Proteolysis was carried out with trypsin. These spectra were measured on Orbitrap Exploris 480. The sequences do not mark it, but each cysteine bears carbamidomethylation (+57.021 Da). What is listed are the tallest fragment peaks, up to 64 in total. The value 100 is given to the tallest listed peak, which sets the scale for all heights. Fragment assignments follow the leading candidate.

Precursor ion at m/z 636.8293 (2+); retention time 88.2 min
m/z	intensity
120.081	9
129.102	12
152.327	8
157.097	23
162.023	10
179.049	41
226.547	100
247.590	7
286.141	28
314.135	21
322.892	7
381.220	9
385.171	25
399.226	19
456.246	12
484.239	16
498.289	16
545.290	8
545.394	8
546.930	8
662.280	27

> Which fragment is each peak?
179.05 y_1 +C, 662.28 y_6, 157.10 b_2 +GV, 286.14 b_3 +E, 399.23 b_4 +L, 498.29 b_5 +V, 381.22 b_4-H2O, 129.10 a_2, 314.14 int PTD, 385.17 int PTDA, 484.24 int PTDAV

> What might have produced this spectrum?
GVELVIPTDAVC
Match confidence: confident, 99%
Competing matches: none in contention

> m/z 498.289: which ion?
At m/z 498.289 the ion is b_5, which denotes the first 5 residues (GVELV), charge 1+.

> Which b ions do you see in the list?
b2, b3, b4 and b5.